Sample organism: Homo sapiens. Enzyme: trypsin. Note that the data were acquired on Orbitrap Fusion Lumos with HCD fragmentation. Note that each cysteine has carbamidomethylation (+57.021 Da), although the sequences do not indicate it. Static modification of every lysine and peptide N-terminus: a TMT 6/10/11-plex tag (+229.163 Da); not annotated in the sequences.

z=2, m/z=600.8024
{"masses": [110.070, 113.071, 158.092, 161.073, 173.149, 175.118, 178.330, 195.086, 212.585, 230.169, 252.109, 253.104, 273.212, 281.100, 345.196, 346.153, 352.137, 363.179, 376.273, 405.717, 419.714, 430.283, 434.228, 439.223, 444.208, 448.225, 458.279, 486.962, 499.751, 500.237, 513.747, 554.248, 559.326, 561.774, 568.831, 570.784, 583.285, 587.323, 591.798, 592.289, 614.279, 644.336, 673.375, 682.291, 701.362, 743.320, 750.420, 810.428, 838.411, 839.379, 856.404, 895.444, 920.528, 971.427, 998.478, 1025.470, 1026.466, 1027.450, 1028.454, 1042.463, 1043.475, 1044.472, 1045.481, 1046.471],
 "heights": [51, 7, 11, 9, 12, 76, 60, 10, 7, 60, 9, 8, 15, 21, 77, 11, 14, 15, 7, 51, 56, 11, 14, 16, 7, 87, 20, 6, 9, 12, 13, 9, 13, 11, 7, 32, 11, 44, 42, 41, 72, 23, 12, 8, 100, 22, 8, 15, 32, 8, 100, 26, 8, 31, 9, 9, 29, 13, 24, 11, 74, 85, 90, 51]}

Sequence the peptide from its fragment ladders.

The precursor at m/z 600.8024 with charge 2+ has a neutral mass of 1199.590 Da.

y series, reading in from the C-terminus, initial value water plus a proton (19.018):
y1 175.118: +156.100 = R
y3 363.179: +188.061 = maybe G + M, or S + T; order not shown
y4 500.237: +137.058 = H
y 614.279: +114.042 = perhaps N, or G + G
y 743.320: +129.041 = E
y 856.404: +113.084 = L/I
Final y -> MH+: 344.19 = D with the terminal +229.16

Reading the b ions from the N-terminus, with a proton (1.007) as the start:
b1 345.196: +344.189 = D with the terminal +229.16
b2 458.279: +113.083 = L/I
b3 587.323: +129.044 = E
b4 644.336: +57.013 = G
b5 701.362: +57.026 = G
b7 895.444: +194.082 = maybe G + H; order not shown
From the last b ion to the whole peptide (MH+, less water): 287.14 = maybe M + R, or T + W; order not shown

Between the cleavages of b 895.444 and y 363.179, by the precursor mass: 57.02 = G
Between the cleavages of b 895.444 and y 175.118, by the precursor mass: 131.04 = M

DLEGGHGMR matches; calculated mass 1199.592 Da. The steps do not tell L from I, so the letters chosen there are not shown by the ladders.

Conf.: confident, 99%
Peak identities: 110.070 is imm H, 158.092 is y1-NH3+, 175.118 is y1+, 195.086 is internal GH, 230.169 is intact tag, 252.109 is internal GGH, 345.196 is b1+, 346.153 is y3-NH3+, 363.179 is y3+, 419.714 is b6++, 430.283 is a2+, 439.223 is b7-H2O++, 448.225 is b7++, 458.279 is b2+, 500.237 is y4+, 513.747 is b8++, 559.326 is a3+, 587.323 is b3+, 591.798 is precursor-H2O++, 592.289 is precursor-NH3++, 614.279 is y6+, 644.336 is b4+, 701.362 is b5+, 743.320 is y7+, 839.379 is y8-NH3+, 856.404 is y8+, 895.444 is b7+